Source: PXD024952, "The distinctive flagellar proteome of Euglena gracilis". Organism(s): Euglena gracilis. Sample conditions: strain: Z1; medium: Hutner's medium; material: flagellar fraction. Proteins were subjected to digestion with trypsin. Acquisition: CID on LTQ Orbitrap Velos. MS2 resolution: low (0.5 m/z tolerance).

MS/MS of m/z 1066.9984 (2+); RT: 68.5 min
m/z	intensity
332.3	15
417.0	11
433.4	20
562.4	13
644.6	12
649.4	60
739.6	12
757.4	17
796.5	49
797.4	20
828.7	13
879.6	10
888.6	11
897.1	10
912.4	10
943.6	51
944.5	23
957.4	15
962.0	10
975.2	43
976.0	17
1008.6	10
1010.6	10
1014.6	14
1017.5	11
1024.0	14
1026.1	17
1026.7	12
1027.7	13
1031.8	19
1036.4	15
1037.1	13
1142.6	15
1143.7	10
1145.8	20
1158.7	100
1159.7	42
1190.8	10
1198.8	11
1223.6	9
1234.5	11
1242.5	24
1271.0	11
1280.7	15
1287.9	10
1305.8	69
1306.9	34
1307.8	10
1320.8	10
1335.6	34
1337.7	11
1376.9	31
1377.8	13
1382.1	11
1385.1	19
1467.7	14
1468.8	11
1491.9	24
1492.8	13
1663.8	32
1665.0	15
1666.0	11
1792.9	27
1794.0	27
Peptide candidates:
- AIGVED[Carbamidomethyl]DAFNTFFSETGAGK (65%)
- AIGVEDD[Carbamidomethyl]AFNTFFSETGAGK (15%)
- AIGVE[Carbamidomethyl]DDAFNTFFSETGAGK (5%)
Peak identities (first sequence): y(4) (332.3), y(5) (433.4), y(6) (562.4), y(7) (649.4), y(8) (796.5), y(9) (943.6), y(11) (1158.7), y(12) (1305.8), y(13) (1376.9), y(14) (1491.9), y(15) (1663.8), y(16) (1792.9), y(16)++ (897.1), y(18)++ (975.2), y(19)++ (1031.8), b(7) (757.4), b(12) (1337.7), y(12)-H2O++ (644.6), b(7)-H2O (739.6), b(13)-NH3 (1467.7), y(8) iso1 (797.4), y(9) iso1 (944.5), y(11) iso1 (1159.7), y(12) iso1 (1306.9), y(13) iso1 (1377.8), b(13)-NH3 iso1 (1468.8), y(14) iso1 (1492.8), y(15) iso1 (1665.0), y(16) iso1 (1794.0)